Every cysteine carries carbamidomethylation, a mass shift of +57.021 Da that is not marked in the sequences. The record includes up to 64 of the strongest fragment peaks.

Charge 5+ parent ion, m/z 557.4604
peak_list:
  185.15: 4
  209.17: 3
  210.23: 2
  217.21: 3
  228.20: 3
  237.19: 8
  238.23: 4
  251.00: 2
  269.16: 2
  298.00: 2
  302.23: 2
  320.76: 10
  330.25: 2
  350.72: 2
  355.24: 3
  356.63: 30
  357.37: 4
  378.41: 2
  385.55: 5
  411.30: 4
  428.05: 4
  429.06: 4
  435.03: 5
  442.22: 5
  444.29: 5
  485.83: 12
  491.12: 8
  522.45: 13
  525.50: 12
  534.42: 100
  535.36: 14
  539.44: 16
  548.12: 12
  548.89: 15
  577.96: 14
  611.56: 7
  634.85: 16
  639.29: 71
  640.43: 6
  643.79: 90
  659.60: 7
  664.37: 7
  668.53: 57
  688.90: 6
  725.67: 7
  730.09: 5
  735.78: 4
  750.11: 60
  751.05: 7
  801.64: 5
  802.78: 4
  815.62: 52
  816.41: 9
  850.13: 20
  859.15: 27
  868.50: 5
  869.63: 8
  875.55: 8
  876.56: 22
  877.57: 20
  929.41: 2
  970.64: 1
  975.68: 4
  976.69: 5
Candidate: LVEAHDIEHQYYMSPGGTDGGEIHK
Probability: 90%
Calculated mass: 2782.2657 Da | Matched intensity: 51% | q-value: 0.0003 | Organism: Staphylococcus aureus | Residues the ladder does not order: L1-Y11, G16-D19, G20-K25
Labelled peaks:
* 185.15 = a2+
* 320.76 = y6++
* 485.83 = y10++
* 534.42 = y11++
* 577.96 = y12++
* 643.79 = y13++
* 668.53 = b11++
* 750.11 = b12++
* 815.62 = b13++
* 850.13 = b14-H2O++
* 859.15 = b14++

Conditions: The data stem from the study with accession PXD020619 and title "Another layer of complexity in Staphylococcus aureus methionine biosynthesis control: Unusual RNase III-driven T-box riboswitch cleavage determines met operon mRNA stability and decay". Taxon: Staphylococcus aureus subsp. aureus str. Newman. Cleaved with trypsin. Fragment masses are of low resolution, good to about 0.5 m/z.